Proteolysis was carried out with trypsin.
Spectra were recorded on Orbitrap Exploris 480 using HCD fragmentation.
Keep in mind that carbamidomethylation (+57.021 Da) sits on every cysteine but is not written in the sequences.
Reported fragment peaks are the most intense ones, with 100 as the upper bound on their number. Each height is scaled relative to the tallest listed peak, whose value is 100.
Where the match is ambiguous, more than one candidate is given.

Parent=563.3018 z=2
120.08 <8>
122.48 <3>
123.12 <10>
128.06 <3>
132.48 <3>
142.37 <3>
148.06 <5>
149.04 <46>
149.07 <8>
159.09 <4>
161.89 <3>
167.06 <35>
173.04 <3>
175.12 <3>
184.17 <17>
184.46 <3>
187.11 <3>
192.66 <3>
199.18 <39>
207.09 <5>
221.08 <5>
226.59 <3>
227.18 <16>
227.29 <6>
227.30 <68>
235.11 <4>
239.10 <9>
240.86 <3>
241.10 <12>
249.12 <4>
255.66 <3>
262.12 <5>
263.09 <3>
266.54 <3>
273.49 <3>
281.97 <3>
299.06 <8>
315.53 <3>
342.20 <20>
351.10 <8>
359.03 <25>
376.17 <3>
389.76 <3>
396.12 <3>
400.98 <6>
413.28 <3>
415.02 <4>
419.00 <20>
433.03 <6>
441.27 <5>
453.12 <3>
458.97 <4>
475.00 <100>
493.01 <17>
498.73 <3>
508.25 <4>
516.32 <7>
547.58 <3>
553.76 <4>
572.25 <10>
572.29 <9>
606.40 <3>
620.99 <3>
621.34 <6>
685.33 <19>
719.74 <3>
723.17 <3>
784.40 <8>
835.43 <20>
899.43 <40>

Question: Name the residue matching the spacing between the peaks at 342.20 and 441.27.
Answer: For a gap of 99.07, the match is valine (V), with residue mass 99.07.

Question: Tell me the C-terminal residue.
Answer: The residue is arginine (R).

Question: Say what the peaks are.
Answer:
mz,ion
175.12,y1 +R
572.25,y4 +SM(ox)Y
685.33,y5 +I
784.40,y6 +V
899.43,y7 +D
227.18,b2 +LI
342.20,b3 +D
441.27,b4 +V
508.25,y4-CH4SO
621.34,y5-CH4SO
835.43,y7-CH4SO
199.18,a2
413.28,a4

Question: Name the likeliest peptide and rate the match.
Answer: LIDVISM(ox)YR 0.99

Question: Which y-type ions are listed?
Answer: y1, y4, y5, y6 and y7.

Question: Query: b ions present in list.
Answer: b2, b3 and b4.

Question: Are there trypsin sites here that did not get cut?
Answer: There are none.